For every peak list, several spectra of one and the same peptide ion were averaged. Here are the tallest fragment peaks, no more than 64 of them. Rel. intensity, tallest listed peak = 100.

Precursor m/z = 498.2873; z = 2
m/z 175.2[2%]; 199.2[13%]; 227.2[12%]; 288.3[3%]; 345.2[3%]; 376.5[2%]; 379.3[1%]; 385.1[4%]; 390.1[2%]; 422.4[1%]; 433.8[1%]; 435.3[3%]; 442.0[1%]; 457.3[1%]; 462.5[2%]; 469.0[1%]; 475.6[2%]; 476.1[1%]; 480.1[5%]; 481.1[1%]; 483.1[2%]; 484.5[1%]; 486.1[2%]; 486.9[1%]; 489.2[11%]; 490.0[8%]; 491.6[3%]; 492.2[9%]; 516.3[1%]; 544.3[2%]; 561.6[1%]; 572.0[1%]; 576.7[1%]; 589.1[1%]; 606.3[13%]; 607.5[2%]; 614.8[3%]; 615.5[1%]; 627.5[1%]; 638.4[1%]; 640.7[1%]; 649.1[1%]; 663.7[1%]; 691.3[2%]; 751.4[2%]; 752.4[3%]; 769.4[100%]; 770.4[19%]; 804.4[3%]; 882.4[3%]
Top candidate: LLYNGFLR (confidence 0.99)
PTMs: none; Elemental formula: C48H74N12O11; Explained intensity: 76%; Taxon: Schizosaccharomyces pombe; Residues whose order the peaks leave open: none
Peak identities: 769.4 y6, 770.4 y6 isotope, 606.3 y5, 199.2 a2, 227.2 b2, 489.2 p-H2O 2+, 492.2 y4, 288.3 y2, 435.3 y3, 752.4 y6-NH3, 882.4 y7, 804.4 b7-NH3, 390.1 b3, 544.3 b5-NH3, 175.2 y1, 691.3 b6-NH3

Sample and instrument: Species sampled: Schizosaccharomyces pombe. Fragmented using CID. Fragments were measured at unit resolution, so match them within 0.5 m/z.